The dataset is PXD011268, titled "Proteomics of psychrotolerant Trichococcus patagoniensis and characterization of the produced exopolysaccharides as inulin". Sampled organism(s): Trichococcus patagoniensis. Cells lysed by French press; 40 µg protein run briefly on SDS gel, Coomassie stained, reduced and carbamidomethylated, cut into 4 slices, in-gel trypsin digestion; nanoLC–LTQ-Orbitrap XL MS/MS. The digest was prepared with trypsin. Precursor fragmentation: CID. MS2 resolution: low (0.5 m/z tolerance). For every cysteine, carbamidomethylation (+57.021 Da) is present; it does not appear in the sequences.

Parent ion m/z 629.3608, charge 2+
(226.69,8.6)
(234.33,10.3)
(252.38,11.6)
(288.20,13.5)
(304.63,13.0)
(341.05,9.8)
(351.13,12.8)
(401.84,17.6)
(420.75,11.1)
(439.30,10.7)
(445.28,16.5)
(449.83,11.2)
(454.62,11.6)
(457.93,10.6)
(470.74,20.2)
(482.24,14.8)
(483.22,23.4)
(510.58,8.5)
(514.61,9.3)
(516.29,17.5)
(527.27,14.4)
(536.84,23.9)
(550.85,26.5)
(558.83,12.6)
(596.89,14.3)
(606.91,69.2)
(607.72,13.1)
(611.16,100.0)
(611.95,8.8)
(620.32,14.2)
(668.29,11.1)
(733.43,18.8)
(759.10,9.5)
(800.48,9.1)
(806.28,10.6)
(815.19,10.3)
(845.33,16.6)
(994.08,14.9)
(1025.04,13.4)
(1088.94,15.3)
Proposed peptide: unknown
Measured neutral mass: 1256.707 Da